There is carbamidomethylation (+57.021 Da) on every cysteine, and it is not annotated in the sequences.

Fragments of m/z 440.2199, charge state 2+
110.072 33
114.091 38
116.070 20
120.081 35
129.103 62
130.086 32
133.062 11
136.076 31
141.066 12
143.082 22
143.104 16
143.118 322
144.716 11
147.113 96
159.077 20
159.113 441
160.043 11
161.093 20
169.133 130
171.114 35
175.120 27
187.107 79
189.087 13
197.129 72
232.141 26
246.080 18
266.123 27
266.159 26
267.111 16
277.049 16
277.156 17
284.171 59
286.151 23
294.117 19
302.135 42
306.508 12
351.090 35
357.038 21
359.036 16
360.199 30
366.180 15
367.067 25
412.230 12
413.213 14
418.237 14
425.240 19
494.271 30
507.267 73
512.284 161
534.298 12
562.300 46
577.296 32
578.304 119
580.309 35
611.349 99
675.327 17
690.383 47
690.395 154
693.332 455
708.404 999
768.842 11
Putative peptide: SVDAFQGR [very strong]
Elemental formula: C37H58N12O13; Monoisotopic mass: 878.4246 Da; Precursor mass error: +0.7 ppm; Bond coverage: 6 of 7; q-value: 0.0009; From protein: Regulator of nonsense transcripts 1 (UPF1, Q92900); Residues: 836-843; Protein's organism: Homo sapiens; Neutral mass: 878.425 Da; Cleavage: one end was not made by the enzyme; Stretches of unproven order: S1-V2
Fragment annotation:
110.072 33 unassigned
114.091 38 unassigned
116.070 20 unassigned
120.081 35 immonium F
129.103 62 unassigned
130.086 32 unassigned
133.062 11 unassigned
136.076 31 unassigned
141.066 12 unassigned
143.082 22 unassigned
143.104 16 unassigned
143.118 322 unassigned
144.716 11 unassigned
147.113 96 unassigned
159.077 20 unassigned
159.113 441 a2+
160.043 11 unassigned
161.093 20 unassigned
169.133 130 unassigned
171.114 35 unassigned
175.120 27 y1+
187.107 79 b2+
189.087 13 unassigned
197.129 72 unassigned
232.141 26 y2+
246.080 18 unassigned
266.123 27 unassigned
266.159 26 unassigned
267.111 16 unassigned
277.049 16 unassigned
277.156 17 unassigned
284.171 59 unassigned
286.151 23 unassigned
294.117 19 unassigned
302.135 42 b3+
306.508 12 unassigned
351.090 35 unassigned
357.038 21 unassigned
359.036 16 unassigned
360.199 30 y3+
366.180 15 unassigned
367.067 25 unassigned
412.230 12 unassigned
413.213 14 unassigned
418.237 14 unassigned
425.240 19 unassigned
494.271 30 unassigned
507.267 73 y4+
512.284 161 unassigned
534.298 12 unassigned
562.300 46 unassigned
577.296 32 unassigned
578.304 119 y5+
580.309 35 unassigned
611.349 99 unassigned
675.327 17 y6-H2O+
690.383 47 unassigned
690.395 154 unassigned
693.332 455 y6+
708.404 999 unassigned
768.842 11 unassigned

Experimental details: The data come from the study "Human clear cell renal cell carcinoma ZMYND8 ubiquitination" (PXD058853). The sample is from Homo sapiens. Experimental condition: strain: HEK293T; material: cell lysate immunoprecipitate; genotype: overexpression of tagged ZMYND8, ubiquitin and SPOP. enzyme=trypsin. Data were collected on LTQ Orbitrap Elite. Fragment m/z values are singly charged equivalents where a charge could be assigned, and as recorded otherwise.